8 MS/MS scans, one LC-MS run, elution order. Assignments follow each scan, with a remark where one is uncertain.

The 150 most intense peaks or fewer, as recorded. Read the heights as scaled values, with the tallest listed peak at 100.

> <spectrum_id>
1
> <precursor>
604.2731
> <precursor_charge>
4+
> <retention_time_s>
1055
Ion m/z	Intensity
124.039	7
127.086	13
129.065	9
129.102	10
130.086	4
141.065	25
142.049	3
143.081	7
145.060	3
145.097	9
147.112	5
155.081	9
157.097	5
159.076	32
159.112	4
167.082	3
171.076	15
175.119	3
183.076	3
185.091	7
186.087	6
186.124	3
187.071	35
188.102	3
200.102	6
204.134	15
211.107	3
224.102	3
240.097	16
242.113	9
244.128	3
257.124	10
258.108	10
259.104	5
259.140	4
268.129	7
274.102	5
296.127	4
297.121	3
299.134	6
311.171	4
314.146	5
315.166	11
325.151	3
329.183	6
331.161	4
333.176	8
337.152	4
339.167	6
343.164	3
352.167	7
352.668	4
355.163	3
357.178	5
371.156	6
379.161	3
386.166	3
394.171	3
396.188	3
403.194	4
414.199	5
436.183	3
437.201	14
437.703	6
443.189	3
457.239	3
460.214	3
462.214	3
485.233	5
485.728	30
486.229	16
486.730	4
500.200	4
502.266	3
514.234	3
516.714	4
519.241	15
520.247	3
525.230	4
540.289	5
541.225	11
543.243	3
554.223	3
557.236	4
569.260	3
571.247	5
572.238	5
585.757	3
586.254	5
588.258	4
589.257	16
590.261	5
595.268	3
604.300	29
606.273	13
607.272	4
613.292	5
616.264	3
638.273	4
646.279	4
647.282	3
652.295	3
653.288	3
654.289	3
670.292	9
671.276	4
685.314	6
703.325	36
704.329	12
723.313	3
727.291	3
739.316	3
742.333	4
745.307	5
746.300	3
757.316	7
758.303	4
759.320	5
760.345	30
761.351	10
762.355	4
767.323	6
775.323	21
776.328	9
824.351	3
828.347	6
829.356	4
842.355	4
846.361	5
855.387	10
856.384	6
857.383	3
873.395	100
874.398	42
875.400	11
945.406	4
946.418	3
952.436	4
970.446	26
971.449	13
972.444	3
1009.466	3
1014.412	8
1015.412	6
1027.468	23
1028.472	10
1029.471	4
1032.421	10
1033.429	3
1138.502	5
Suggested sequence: unknown
Observed mass: 2413.063 Da

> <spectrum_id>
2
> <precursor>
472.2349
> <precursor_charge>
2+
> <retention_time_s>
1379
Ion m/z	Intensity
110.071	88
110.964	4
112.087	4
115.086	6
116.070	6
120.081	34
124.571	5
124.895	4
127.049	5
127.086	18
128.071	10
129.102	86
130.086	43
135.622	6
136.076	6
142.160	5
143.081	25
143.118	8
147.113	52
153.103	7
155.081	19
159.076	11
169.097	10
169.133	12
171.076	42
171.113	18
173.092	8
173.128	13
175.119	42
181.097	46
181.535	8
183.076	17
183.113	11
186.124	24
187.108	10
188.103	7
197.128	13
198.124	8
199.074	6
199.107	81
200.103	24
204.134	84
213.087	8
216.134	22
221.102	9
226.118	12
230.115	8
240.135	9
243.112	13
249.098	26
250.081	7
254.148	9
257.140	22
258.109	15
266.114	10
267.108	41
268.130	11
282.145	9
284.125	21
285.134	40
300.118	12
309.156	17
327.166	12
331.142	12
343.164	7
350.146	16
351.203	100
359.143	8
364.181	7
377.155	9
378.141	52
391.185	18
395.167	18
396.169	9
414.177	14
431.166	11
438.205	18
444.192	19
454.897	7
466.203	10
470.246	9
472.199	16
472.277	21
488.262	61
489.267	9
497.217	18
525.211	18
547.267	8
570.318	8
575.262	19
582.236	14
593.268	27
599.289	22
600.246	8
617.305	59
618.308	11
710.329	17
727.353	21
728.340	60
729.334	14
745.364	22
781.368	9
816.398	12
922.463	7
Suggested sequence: (fo)-VAQEHFGK
Confidence: 0.90
Modifications: formylation on the N-terminus | Mass error: -0.7 ppm | Observed mass: 942.455 Da
Assignments: 110.071 -> imm(H), 120.081 -> imm(F), 128.071 -> b(1), 129.102 -> y(1)-H2O, 130.086 -> y(1)-NH3, 147.113 -> y(1), 171.113 -> a(2), 181.097 -> b(2)-H2O, 186.124 -> y(2)-H2O, 187.108 -> y(2)-NH3, 199.107 -> b(2), 200.103 -> int AQ, 204.134 -> y(2), 230.115 -> int QE-CO, 249.098 -> int EH-H2O, 257.140 -> int HF-CO, 258.109 -> int QE, 267.108 -> int EH, 285.134 -> int HF, 309.156 -> y(5)++, 327.166 -> b(3), 351.203 -> y(3), 364.181 -> y(6)-H2O++, 377.155 -> int QEH-H2O, 395.167 -> int QEH, 396.169 -> int EHF-H2O, 414.177 -> int EHF, 466.203 -> int AQEH, 488.262 -> y(4), 489.267 -> y(4) isotope, 575.262 -> b(5)-H2O, 593.268 -> b(5), 599.289 -> y(5)-H2O, 617.305 -> y(5), 618.308 -> y(5) isotope, 727.353 -> y(6)-H2O, 728.340 -> y(6)-NH3, 745.364 -> y(6), 816.398 -> y(7)

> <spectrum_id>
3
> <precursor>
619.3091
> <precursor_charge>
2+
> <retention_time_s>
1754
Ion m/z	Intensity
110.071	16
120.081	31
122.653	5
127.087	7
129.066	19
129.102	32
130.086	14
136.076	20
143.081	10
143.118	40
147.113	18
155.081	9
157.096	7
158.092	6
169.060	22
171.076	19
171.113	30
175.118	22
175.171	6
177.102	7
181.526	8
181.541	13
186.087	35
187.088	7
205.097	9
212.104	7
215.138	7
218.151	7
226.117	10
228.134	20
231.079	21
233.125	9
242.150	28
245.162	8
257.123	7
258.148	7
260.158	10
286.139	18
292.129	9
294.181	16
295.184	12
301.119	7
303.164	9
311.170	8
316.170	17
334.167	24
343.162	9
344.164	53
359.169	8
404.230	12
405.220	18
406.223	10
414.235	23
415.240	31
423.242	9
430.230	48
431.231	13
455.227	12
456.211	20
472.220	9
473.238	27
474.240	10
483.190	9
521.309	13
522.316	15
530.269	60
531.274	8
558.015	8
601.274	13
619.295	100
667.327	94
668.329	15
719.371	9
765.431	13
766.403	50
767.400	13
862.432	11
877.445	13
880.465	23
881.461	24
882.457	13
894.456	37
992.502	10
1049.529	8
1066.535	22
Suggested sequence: (fo)-AMLQVHGGSGPR
Confidence: 0.85
Lower-ranked matches: something unlisted [0.15]
Modifications: formylation on the N-terminus | Mass error: +0.2 ppm | Protein match: Basement membrane-specific heparan sulfate proteoglycan core protein (Hspg2, Q05793) | Location: 1945-1956 | Observed mass: 1236.604 Da
Assignments: 110.071 -> imm(H), 158.092 -> y(1)-NH3, 175.118 -> y(1), 231.079 -> b(2), 257.123 -> y(6)-NH3++, 316.170 -> a(3), 334.167 -> y(7)++, 344.164 -> b(3), 455.227 -> y(5)-H2O, 472.220 -> b(4), 473.238 -> y(5), 474.240 -> y(5) isotope, 530.269 -> y(6), 531.274 -> y(6) isotope, 667.327 -> y(7), 668.329 -> y(7) isotope, 766.403 -> y(8), 767.400 -> y(8) isotope, 894.456 -> y(9)

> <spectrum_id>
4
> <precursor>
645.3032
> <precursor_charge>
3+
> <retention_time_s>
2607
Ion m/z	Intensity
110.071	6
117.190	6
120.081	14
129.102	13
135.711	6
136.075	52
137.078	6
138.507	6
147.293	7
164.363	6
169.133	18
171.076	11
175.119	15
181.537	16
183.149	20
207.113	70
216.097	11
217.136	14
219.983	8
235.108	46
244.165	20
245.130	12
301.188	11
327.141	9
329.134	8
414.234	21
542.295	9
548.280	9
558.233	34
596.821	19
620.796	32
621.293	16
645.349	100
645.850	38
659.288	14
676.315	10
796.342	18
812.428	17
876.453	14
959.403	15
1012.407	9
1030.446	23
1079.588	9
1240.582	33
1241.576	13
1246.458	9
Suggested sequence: AYLMSQPLAYHTPD(-h2o)C(cam)GK
Confidence: 0.35
Lower-ranked matches: something unlisted [0.65]
Observed mass: 1932.888 Da
Assignments: 110.071 -> imm(H), 129.102 -> y(1)-H2O, 136.075 -> imm(Y), 137.078 -> imm(Y) isotope, 207.113 -> a(2), 216.097 -> int SQ, 235.108 -> b(2), 558.233 -> y(5), 620.796 -> y(11)++, 621.293 -> y(11)++ isotope, 659.288 -> y(6), 676.315 -> b(6)-H2O, 796.342 -> y(7), 959.403 -> y(8), 1030.446 -> y(9), 1240.582 -> y(11), 1241.576 -> y(11) isotope

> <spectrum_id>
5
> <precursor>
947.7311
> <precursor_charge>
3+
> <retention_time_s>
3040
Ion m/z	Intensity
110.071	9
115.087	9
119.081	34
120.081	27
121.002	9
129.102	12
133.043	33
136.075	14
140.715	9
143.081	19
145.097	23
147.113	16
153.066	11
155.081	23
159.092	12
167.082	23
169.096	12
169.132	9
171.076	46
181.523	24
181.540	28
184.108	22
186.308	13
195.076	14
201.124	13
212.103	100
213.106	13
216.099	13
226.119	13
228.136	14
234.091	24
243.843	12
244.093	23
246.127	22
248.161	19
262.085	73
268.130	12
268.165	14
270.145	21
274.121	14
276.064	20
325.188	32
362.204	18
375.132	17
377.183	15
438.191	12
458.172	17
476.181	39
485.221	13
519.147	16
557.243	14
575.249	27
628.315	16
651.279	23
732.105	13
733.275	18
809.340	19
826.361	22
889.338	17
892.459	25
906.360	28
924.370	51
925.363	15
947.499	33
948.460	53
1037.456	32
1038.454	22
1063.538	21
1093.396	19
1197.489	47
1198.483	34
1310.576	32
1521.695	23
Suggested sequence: TC(cam)VDVNEC(cam)DLNPNIC(cam)LS(fo)GTC(cam)ENTK
Confidence: 0.90
Modifications: carbamidomethylation on C2, carbamidomethylation on C8, carbamidomethylation on C15, formylation on S17 and carbamidomethylation on C20 | Mass error: -0.2 ppm | Protein match: Fibrillin-1 (Fbn1, Q61554) | Location: 1279-1302 | Observed mass: 2840.171 Da
Assignments: 129.102 -> y(1)-H2O, 133.043 -> imm(C(cam)), 147.113 -> y(1), 234.091 -> a(2), 246.127 -> y(4)++, 248.161 -> y(2), 262.085 -> b(2), 325.188 -> int LNP, 362.204 -> y(3), 375.132 -> int C(cam)VD, 458.172 -> b(4)-H2O, 476.181 -> b(4), 485.221 -> int PNIC(cam), 519.147 -> int NEC(cam)D, 557.243 -> b(5)-H2O, 575.249 -> b(5), 651.279 -> y(5), 809.340 -> y(7), 906.360 -> y(8)-H2O, 924.370 -> y(8), 1037.456 -> y(9), 1038.454 -> y(9) isotope, 1093.396 -> b(9), 1197.489 -> y(10), 1198.483 -> y(10) isotope, 1310.576 -> y(11)

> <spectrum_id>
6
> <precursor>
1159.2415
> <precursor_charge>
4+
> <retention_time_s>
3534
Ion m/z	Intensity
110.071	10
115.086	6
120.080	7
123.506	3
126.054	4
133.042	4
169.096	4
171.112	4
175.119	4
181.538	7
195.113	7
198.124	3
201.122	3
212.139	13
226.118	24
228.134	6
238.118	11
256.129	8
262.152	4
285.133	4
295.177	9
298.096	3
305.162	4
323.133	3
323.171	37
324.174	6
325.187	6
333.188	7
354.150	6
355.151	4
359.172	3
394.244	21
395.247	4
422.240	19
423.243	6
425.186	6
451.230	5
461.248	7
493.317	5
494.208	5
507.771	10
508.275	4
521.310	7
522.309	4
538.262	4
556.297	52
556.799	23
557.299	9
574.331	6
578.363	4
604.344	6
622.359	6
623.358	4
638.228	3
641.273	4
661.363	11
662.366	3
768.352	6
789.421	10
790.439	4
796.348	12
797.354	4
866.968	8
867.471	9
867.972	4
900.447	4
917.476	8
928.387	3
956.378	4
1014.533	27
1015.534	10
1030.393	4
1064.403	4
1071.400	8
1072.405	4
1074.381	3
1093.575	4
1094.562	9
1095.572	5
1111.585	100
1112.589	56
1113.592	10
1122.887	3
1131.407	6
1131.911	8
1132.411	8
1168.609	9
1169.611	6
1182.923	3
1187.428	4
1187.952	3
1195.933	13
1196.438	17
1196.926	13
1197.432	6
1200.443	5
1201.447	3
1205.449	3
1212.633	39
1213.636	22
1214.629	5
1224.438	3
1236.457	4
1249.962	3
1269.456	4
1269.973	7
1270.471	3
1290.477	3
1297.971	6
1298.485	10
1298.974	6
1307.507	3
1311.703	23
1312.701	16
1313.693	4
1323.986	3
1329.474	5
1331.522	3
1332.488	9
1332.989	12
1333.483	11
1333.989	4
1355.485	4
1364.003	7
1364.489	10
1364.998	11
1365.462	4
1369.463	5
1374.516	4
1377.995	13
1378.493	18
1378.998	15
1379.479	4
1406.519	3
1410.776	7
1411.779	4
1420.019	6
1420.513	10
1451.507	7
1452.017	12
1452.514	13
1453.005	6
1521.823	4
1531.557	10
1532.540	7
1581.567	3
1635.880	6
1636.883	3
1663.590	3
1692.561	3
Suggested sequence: C(pyrocam)IPASFHC(cam)DEESDC(cam)PDRSDEFGC(cam)M(ox)PPQVVTPPQQSIQASR
Confidence: 0.70
Lower-ranked matches: something unlisted [0.30]
Observed mass: 4632.937 Da
Assignments: 110.071 -> imm(H), 120.080 -> imm(F), 133.042 -> imm(C(cam)), 169.096 -> int PA, 175.119 -> y(1), 195.113 -> int PP, 198.124 -> int PQ-CO, 201.122 -> int VT, 226.118 -> int PQ, 228.134 -> int QV, 238.118 -> int PAS-H2O, 256.129 -> int PAS, 262.152 -> y(2), 285.133 -> int FH, 298.096 -> int HC(cam), 323.171 -> int PPQ, 324.174 -> int PPQ isotope, 325.187 -> int PQV, 333.188 -> y(3), 354.150 -> b(3), 422.240 -> int PPQV, 423.243 -> int PPQV isotope, 425.186 -> b(4), 451.230 -> int PPQQ, 461.248 -> y(4), 494.208 -> b(5)-H2O, 507.771 -> y(9)++, 508.275 -> y(9)++ isotope, 521.310 -> int PPQVV, 522.309 -> int PPQVV isotope, 538.262 -> int PPQQS, 556.297 -> y(10)++, 556.799 -> y(10)++ isotope, 557.299 -> y(10)++ 2nd isotope, 574.331 -> y(5), 622.359 -> int PPQVVT, 623.358 -> int PPQVVT isotope, 641.273 -> b(6)-H2O, 661.363 -> y(6), 662.366 -> y(6) isotope, 768.352 -> a(7), 789.421 -> y(7), 796.348 -> b(7), 797.354 -> b(7) isotope, 866.968 -> y(16)++, 867.471 -> y(16)++ isotope, 867.972 -> y(16)++ 2nd isotope, 900.447 -> y(8)-NH3, 917.476 -> y(8), 928.387 -> a(8), 956.378 -> b(8), 1014.533 -> y(9), 1015.534 -> y(9) isotope, 1030.393 -> b(17)++, 1071.400 -> b(9), 1072.405 -> b(9) isotope, 1093.575 -> y(10)-H2O, 1094.562 -> y(10)-NH3, 1095.572 -> y(10)-NH3 isotope, 1111.585 -> y(10), 1112.589 -> y(10) isotope, 1113.592 -> y(10) 2nd isotope, 1122.887 -> b(19)-NH3++, 1131.407 -> b(19)++, 1131.911 -> b(19)++ isotope, 1132.411 -> b(19)++ 2nd isotope, 1187.428 -> b(20)-NH3++, 1195.933 -> b(20)++, 1196.438 -> b(20)++ isotope, 1200.443 -> b(10), 1201.447 -> b(10) isotope, 1212.633 -> y(11), 1213.636 -> y(11) isotope, 1214.629 -> y(11) 2nd isotope, 1269.456 -> b(21)++, 1297.971 -> b(22)++, 1311.703 -> y(12), 1312.701 -> y(12) isotope, 1329.474 -> b(11), 1369.463 -> b(23)-NH3++, 1377.995 -> b(23)++, 1378.493 -> b(23)++ isotope, 1378.998 -> b(23)++ 2nd isotope, 1410.776 -> y(13), 1411.779 -> y(13) isotope, 1451.507 -> b(24)++, 1452.017 -> b(24)++ isotope, 1452.514 -> b(24)++ 2nd isotope, 1453.005 -> b(24)++ 3rd isotope, 1531.557 -> b(13), 1635.880 -> y(15), 1636.883 -> y(15) isotope

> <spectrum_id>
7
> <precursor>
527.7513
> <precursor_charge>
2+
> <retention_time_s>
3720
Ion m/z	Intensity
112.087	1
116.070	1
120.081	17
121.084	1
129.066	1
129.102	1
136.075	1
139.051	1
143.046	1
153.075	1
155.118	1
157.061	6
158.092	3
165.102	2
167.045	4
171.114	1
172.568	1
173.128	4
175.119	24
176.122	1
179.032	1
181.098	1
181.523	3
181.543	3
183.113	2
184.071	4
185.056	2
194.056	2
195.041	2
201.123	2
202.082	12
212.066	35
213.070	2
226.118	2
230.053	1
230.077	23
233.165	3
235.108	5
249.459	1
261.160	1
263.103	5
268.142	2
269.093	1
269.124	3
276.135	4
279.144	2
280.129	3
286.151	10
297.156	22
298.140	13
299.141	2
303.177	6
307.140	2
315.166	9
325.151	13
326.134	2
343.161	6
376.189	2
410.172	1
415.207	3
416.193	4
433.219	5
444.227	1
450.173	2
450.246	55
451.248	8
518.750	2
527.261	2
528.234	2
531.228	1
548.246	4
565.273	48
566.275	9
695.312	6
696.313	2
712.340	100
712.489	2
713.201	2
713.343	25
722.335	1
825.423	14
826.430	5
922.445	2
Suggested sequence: (fo)-NSLFDFQR
Confidence: 0.75
Lower-ranked matches: NS(fo)LFDFQR [0.15]
The peaks do not settle the modification site.
Protein match: Fibrinogen alpha chain (Fga, E9PV24) | Location: 91-98 | Observed mass: 1053.488 Da
Assignments, taking the likeliest candidate: 112.087 -> imm(R-NH3), 120.081 -> imm(F), 121.084 -> imm(F) isotope, 143.046 -> b(1), 158.092 -> y(1)-NH3, 173.128 -> int SL-CO, 175.119 -> y(1), 176.122 -> y(1) isotope, 183.113 -> int SL-H2O, 201.123 -> int SL, 202.082 -> a(2), 212.066 -> b(2)-H2O, 213.070 -> b(2)-H2O isotope, 230.077 -> b(2), 233.165 -> int LF-CO, 235.108 -> int FD-CO, 261.160 -> int LF, 263.103 -> int FD, 276.135 -> int FQ, 286.151 -> y(2)-NH3, 303.177 -> y(2), 315.166 -> a(3), 325.151 -> b(3)-H2O, 326.134 -> b(3)-NH3, 343.161 -> b(3), 376.189 -> int LFD, 410.172 -> int FDF, 433.219 -> y(3)-NH3, 450.246 -> y(3), 451.248 -> y(3) isotope, 518.750 -> precursor-H2O++, 548.246 -> y(4)-NH3, 565.273 -> y(4), 566.275 -> y(4) isotope, 695.312 -> y(5)-NH3, 696.313 -> y(5)-NH3 isotope, 712.340 -> y(5), 713.343 -> y(5) isotope, 825.423 -> y(6), 826.430 -> y(6) isotope

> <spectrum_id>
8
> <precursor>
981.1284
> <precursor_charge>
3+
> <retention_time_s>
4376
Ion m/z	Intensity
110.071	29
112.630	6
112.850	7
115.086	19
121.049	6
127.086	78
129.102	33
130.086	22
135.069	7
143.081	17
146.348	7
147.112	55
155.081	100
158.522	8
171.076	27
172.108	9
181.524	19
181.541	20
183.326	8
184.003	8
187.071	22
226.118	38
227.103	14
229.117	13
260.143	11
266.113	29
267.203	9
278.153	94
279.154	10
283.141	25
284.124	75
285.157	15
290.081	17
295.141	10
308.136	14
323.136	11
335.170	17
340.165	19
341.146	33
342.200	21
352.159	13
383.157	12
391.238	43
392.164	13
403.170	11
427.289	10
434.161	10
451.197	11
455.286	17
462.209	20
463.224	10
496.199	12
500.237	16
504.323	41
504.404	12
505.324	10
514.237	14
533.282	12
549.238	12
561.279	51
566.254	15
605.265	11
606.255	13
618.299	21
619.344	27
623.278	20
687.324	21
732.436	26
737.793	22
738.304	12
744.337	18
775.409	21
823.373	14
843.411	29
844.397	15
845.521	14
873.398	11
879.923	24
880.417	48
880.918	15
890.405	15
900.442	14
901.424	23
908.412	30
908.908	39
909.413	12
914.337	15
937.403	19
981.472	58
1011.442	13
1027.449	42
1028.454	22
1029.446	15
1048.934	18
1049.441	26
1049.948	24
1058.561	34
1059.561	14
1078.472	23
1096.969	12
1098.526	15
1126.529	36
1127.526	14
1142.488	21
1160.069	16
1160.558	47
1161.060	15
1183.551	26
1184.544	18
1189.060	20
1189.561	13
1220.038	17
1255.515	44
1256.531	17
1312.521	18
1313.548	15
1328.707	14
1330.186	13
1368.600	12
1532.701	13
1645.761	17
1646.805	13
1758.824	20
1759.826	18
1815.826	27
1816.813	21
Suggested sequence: GPEGPQGPP(ox)GHVGP(ox)P(ox)GPDEC(cam)EILDIIMK
Confidence: 0.45
Lower-ranked matches: GPEGPQGPP(ox)GHVGPP(ox)GP(ox)DEC(cam)EILDIIMK [0.20]; something unlisted [0.35]
The peaks do not settle the modification site.
Observed mass: 2940.363 Da
Assignments, taking the likeliest candidate: 110.071 -> imm(H), 127.086 -> a(2), 129.102 -> y(1)-H2O, 130.086 -> y(1)-NH3, 143.081 -> int P(ox)G-CO, 147.112 -> y(1), 155.081 -> b(2), 171.076 -> int P(ox)G, 187.071 -> int EG, 226.118 -> int PQ, 227.103 -> int PE, 229.117 -> int LD, 260.143 -> y(2)-H2O, 266.113 -> b(3)-H2O, 278.153 -> y(2), 279.154 -> y(2) isotope, 283.141 -> int GPQ, 284.124 -> b(3), 290.081 -> int EC(cam), 308.136 -> int P(ox)GH, 323.136 -> b(4)-H2O, 340.165 -> int GPQG, 341.146 -> b(4), 342.200 -> int ILD, 383.157 -> int P(ox)GPD, 391.238 -> y(3), 455.286 -> int ILDI, 504.323 -> y(4), 505.324 -> y(4) isotope, 514.237 -> b(11)++, 549.238 -> b(6)-NH3, 561.279 -> int PP(ox)GHVG, 566.254 -> b(6), 605.265 -> b(7)-H2O, 606.255 -> b(7)-NH3, 619.344 -> y(5), 623.278 -> b(7), 732.436 -> y(6), 845.521 -> y(7), 879.923 -> y(15)++, 890.405 -> b(10), 908.412 -> y(16)++, 908.908 -> y(16)++ isotope, 909.413 -> y(16)++ 2nd isotope, 1027.449 -> b(11), 1028.454 -> b(11) isotope, 1048.934 -> b(21)++, 1049.441 -> b(21)++ isotope, 1049.948 -> b(21)++ 2nd isotope, 1096.969 -> b(22)-NH3++, 1098.526 -> a(12), 1126.529 -> b(12), 1127.526 -> b(12) isotope, 1160.069 -> y(21)++, 1183.551 -> b(13), 1645.761 -> y(14), 1758.824 -> y(15), 1759.826 -> y(15) isotope, 1815.826 -> y(16), 1816.813 -> y(16) isotope

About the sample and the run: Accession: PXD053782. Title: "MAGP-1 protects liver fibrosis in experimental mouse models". The sample was prepared from Mus musculus. Sample details: material: liver extracellular matrix scaffold; genotype: wild type (Mfap2+/+ littermate); treatment: carbon tetrachloride (CCl4) injection; time: 8 weeks of CCl4; extract: decellularized insoluble matrix, in-solution digest. Proteins were proteolysed with trypsin. Run on LTQ Orbitrap Elite, fragmented with HCD.